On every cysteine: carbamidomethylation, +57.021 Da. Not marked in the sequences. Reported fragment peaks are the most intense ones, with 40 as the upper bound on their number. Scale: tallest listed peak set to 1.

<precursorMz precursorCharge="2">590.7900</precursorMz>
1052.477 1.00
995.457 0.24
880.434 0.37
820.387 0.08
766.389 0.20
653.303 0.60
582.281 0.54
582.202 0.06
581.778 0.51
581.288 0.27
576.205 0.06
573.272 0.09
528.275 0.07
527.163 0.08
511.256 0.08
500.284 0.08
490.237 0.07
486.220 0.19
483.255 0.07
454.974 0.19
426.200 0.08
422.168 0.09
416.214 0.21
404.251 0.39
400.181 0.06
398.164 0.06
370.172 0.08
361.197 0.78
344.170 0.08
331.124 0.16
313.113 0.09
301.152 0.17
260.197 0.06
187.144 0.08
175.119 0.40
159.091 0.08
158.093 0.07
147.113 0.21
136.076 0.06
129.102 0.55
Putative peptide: KGDNIYEWR
Probability correct: 99%
Monoisotopic mass: 1179.5673 Da
Explained intensity: 65%
Backbone bonds with an ion: 8 of 8
Precursor neutral mass: 1179.565 Da
Fragment matches:
- 175.119: y1
- 361.197: y2
- 490.237: y3
- 653.303: y4
- 766.389: y5
- 880.434: y6
- 995.457: y7
- 1052.477: y8
- 301.152: b3
- 528.275: b5
- 820.387: b7
- 158.093: y1-NH3
- 344.170: y2-NH3
- 398.164: b4-NH3
- 511.256: b5-NH3
- 500.284: a5
- 581.778: prec-H2O++
- 582.281: prec-NH3++
- 400.181: internal GDNI
- 136.076: immonium Y
- 159.091: immonium W

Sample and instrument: The sample material stems from Homo sapiens. Fragmentation method: HCD.